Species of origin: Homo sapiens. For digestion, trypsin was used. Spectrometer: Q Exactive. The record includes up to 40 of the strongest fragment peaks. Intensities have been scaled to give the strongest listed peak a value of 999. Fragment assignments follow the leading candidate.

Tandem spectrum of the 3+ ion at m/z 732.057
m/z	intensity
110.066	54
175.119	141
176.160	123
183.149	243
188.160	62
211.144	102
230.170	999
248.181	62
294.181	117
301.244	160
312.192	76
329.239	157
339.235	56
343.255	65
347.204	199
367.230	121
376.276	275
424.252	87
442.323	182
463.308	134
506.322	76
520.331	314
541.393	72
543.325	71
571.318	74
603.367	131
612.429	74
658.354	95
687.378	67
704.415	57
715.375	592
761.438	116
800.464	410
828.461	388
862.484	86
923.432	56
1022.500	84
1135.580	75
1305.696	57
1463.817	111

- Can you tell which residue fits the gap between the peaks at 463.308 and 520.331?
  That is a gap of 57.023, so it matches glycine (G) (residue mass 57.021).

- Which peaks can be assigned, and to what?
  [(230.170, "intact tag"), (715.375, "b5"), (800.464, "a6"), (828.461, "b6"), (520.331, "y3"), (376.276, "y1"), (463.308, "y2"), (603.367, "y4-CH4SO"), (367.230, "b1"), (294.181, "internal-PIT-H2O"), (761.438, "y6-CH4SO"), (658.354, "b4"), (424.252, "b2"), (862.484, "y7-CH4SO"), (312.192, "internal-PIT"), (571.318, "b3"), (543.325, "a3"), (687.378, "a5"), (704.415, "y5-CH4SO"), (339.235, "a1")]

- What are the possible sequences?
  (+229.16)-HGFSGIPITETGTM(+15.99)GSK(+229.16)
Confidence in the match: firm
Other possibilities: -

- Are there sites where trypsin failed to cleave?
  No.

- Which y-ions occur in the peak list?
  y1, y2 and y3.

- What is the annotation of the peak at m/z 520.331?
  At m/z 520.331 the ion is y3, which denotes the last 3 residues (GSK), charge 1+.

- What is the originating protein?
  Inosine-5'-monophosphate dehydrogenase 1 (IMPDH1, P20839), residues 137 to 153.